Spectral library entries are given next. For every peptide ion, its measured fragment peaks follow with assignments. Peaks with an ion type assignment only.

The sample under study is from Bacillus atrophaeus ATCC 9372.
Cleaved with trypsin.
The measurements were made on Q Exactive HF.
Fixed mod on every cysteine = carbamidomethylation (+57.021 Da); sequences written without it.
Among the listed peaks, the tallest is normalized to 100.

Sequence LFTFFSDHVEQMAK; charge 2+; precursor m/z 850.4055
1439.662 : 31 <y12>
1191.545 : 41 <y10>
1044.469 : 54 <y9>
957.449 : 24 <y8>
669.808 : 22 <y11++>
661.306 : 26 <y11-NH3++>
362.207 : 35 <b3>
344.197 : 35 <b3-H2O>
261.160 : 62 <b2>
233.164 : 79 <a2>
218.150 : 22 <y2>
147.112 : 53 <y1>
129.103 : 54 <y1-H2O>
120.081 : 100 <Imm-F>
Estimated probability: 0.90